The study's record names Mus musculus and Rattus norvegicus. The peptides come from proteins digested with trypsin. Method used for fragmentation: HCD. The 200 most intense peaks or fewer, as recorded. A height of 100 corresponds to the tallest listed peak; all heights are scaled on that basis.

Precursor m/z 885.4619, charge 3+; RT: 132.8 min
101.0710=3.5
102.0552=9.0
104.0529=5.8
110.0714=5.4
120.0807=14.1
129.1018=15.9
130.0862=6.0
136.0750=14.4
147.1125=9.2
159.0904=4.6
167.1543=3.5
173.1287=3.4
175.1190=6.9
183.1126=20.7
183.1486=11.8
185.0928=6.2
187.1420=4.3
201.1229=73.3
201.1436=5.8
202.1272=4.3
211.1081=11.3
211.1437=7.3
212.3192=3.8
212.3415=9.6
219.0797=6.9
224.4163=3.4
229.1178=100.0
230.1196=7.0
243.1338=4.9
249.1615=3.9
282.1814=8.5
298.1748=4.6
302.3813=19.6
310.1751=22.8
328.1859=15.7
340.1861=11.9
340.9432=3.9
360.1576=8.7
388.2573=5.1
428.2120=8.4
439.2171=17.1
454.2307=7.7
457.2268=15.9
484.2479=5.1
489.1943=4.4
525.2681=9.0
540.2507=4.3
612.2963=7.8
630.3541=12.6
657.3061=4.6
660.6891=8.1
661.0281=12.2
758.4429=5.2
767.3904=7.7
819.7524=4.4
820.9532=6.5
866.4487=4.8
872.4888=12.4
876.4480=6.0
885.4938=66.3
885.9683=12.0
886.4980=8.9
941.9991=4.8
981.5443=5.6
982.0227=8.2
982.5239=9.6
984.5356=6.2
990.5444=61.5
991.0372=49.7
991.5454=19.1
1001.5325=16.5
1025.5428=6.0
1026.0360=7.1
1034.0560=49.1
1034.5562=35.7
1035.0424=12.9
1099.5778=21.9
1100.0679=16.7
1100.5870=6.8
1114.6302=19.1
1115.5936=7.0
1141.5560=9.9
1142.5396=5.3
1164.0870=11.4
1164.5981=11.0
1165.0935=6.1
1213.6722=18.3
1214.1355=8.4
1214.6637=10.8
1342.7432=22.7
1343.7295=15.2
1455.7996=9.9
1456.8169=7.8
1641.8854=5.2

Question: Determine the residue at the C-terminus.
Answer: Lysine, K.

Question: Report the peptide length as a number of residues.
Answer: It has 23 residues.

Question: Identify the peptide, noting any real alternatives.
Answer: EVVEMSPLENAIEVLENKNQQLK
Certainty: confident, 99%

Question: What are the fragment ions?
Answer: 147.1125 = y1 | 388.2573 = y3 | 630.3541 = y5 | 758.4429 = y6 | 872.4888 = y7 | 1001.5325 = y8 | 1114.6302 = y9 | 1213.6722 = y10 | 1342.7432 = y11 | 1455.7996 = y12 | 820.9532 = y14²⁺ | 941.9991 = y16²⁺ | 990.5444 = y17²⁺ | 1034.0560 = y18²⁺ | 1099.5778 = y19²⁺ | 1164.0870 = y20²⁺ | 229.1178 = b2 | 328.1859 = b3 | 457.2268 = b4 | 129.1018 = y1-H2O | 130.0862 = y1-NH3 | 984.5356 = y8-NH3 | 876.4480 = y15-H2O²⁺ | 981.5443 = y17-H2O²⁺ | 982.0227 = y17-NH3²⁺ | 1025.5428 = y18-NH3²⁺ | 211.1081 = b2-H2O | 310.1751 = b3-H2O | 439.2171 = b4-H2O | 657.3061 = b6-H2O | 102.0552 = a1 | 201.1229 = a2 | 183.1486 = int PL-CO | 185.0928 = int SP | 211.1437 = int PL | 219.0797 = int MS | 243.1338 = int LE | 298.1748 = int SPL | 340.1861 = int PLE | 360.1576 = int VEM | 428.2120 = int LENA | 454.2307 = int PLEN | 484.2479 = int NQQL | 525.2681 = int PLENA | 101.0710 = Imm-Q | 104.0529 = Imm-M | 202.1272 = a2 isotope | 230.1196 = b2 isotope | 982.5239 = y17-NH3²⁺ isotope | 991.0372 = y17²⁺ isotope | 991.5454 = y17²⁺ 2nd isotope | 1026.0360 = y18-NH3²⁺ isotope | 1034.5562 = y18²⁺ isotope | 1035.0424 = y18²⁺ 2nd isotope | 1100.0679 = y19²⁺ isotope | 1100.5870 = y19²⁺ 2nd isotope | 1164.5981 = y20²⁺ isotope | 1165.0935 = y20²⁺ 2nd isotope | 1214.6637 = y10 isotope | 1343.7295 = y11 isotope | 1456.8169 = y12 isotope

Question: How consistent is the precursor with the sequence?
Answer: The error is +0.2 ppm relative to the theoretical m/z of 885.4617.